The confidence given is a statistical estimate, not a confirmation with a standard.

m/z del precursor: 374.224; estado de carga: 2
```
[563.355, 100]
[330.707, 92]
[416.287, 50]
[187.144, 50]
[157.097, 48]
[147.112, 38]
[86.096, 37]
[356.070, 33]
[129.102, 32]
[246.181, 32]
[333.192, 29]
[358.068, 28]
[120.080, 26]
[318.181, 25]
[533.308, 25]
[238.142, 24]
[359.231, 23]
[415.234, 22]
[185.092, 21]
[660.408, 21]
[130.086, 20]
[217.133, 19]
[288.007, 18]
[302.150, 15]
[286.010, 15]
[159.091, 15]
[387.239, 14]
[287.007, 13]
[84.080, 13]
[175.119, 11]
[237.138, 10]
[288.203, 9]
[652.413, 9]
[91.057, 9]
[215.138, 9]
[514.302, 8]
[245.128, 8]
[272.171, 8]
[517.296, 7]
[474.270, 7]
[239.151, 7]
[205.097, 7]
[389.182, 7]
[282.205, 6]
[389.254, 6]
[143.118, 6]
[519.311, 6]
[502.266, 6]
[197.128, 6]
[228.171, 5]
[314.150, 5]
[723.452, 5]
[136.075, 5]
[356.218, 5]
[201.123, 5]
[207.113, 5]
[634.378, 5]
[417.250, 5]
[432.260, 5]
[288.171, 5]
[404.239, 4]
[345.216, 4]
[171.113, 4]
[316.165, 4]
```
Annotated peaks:
563.355 y5
330.707 y6^2
416.287 y4
157.097 a2
147.112 y1
86.096 imm L/I
129.102 y1-18
246.181 y2
120.080 imm F
318.181 int(FGI)
415.234 int(PFGI)
185.092 b2
660.408 y6
130.086 y1-17
217.133 int(PF-28)
302.150 int(PFG)
84.080 imm K-17
514.302 int(PFGIV)
245.128 int(PF)
474.270 a5
205.097 int(FG)
389.182 b4
143.118 int(GI-28)
502.266 b5
228.171 y2-18
314.150 b3-18
417.250 int(FGIV)
171.113 int(GI)
Sequence: SPFGIVK
P(correct): 99%
Mods: none | Theoretical neutral mass: 746.4327 Da | Matched intensity: 61% | Backbone bonds with an ion: 6 of 6 | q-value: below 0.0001 | Protein: Zinc finger protein 638 (ZNF638, Q14966) | Location: 383-389 | Order not fixed by the main ion series: none

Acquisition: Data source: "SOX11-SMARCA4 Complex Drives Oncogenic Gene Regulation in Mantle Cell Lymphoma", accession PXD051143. Species: Homo sapiens. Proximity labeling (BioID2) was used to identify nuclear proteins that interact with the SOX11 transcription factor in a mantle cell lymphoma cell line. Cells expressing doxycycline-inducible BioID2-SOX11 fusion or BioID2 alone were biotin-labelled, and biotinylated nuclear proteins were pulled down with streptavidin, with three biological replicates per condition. Proteolysis: trypsin. Precursors were fragmented using HCD; instrument: Orbitrap Fusion Lumos.